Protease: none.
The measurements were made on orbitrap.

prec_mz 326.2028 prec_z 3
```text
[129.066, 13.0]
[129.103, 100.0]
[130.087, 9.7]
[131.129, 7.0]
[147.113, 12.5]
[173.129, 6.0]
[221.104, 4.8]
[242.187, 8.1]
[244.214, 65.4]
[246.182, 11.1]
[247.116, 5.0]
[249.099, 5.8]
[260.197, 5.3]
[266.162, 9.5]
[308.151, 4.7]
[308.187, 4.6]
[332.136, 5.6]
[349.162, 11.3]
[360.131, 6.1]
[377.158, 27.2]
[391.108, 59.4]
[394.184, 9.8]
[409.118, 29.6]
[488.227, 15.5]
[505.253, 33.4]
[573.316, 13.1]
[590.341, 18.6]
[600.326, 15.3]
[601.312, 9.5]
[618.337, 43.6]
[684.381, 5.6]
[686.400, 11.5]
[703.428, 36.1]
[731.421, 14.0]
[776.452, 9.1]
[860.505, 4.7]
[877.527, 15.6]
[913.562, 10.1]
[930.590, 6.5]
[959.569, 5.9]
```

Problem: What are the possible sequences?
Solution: [-17.0265]-QQHKLLKV
Confidence: 99%

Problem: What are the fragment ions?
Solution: y2 at 246.182, a3 at 349.162, b3-NH3 at 360.131, b3 at 377.158, b4-NH3 at 488.227, b4 at 505.253, a5 at 590.341, b5-H2O at 600.326, b5-NH3 at 601.312, b5 at 618.337, a6 at 703.428, b6 at 731.421

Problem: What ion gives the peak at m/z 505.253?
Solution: Identity of m/z 505.253: b4 - the first 4 residues (QQHK), charge 1+.

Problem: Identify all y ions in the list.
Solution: y2.

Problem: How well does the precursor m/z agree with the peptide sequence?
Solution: The calculated m/z equals 326.2028; accordingly, the error equals 0.0 ppm.